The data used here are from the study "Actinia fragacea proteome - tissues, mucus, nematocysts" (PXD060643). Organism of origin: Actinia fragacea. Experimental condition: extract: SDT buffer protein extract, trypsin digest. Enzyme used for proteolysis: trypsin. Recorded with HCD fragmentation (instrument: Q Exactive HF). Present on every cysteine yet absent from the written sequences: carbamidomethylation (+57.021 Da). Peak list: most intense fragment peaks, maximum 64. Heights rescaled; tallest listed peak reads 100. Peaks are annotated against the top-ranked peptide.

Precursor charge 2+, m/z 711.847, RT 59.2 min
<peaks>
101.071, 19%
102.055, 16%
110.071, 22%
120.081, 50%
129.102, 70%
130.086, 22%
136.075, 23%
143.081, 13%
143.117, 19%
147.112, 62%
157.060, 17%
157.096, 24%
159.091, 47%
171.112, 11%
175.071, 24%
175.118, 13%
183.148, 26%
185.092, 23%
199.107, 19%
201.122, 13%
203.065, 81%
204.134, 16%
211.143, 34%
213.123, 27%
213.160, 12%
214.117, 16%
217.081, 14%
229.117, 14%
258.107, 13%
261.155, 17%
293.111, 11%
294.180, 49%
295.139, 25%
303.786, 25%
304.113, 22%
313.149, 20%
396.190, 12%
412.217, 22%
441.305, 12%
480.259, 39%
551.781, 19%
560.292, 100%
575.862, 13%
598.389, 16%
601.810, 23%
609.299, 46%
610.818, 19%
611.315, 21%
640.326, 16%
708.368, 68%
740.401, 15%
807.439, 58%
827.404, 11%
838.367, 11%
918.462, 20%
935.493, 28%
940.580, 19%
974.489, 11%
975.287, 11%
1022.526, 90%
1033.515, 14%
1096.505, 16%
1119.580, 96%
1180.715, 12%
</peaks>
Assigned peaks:
147.112: y1 +K
294.180: y2 +F
480.259: y3 +W
609.299: y4 +E
708.368: y5 +V
807.439: y6 +V
935.493: y7 +Q
1022.526: y8 +S
1119.580: y9 +P
560.292: y9 2+
610.818: y10 2+ +T
203.065: b2 +SD
304.113: b3 +T
129.102: y1-H2O
130.086: y1-NH3
918.462: y7-NH3
551.781: y9-NH3 2+
601.810: y10-H2O 2+
175.071: a2
157.096: int(PS-CO)
171.112: int(TP-CO)
185.092: int(PS)
199.107: int(TP)
201.122: int(VE-CO)
217.081: int(DT)
229.117: int(VE)
295.139: int(PSQ-H2O)
313.149: int(PSQ)
412.217: int(PSQV)
640.326: int(PSQVVE)
101.071: imm Q
102.055: imm E
120.081: imm F
159.091: imm W
611.315: y10 2+ isotope
Best match: SDTPSQVVEWFK
Posterior probability: 99%
Modified residues: none
Chemical formula: C65H95N15O21
Calculated mass: 1421.6827 Da
Share of listed intensity explained: 73%
Backbone bonds with an ion: 10 of 11
From protein: Titin-like isoform X3 (LOC116288075, A0A6P8HDK5)
Location: 6069-6080
Neutral mass: 1421.679 Da
Order taken from the database: S1-D2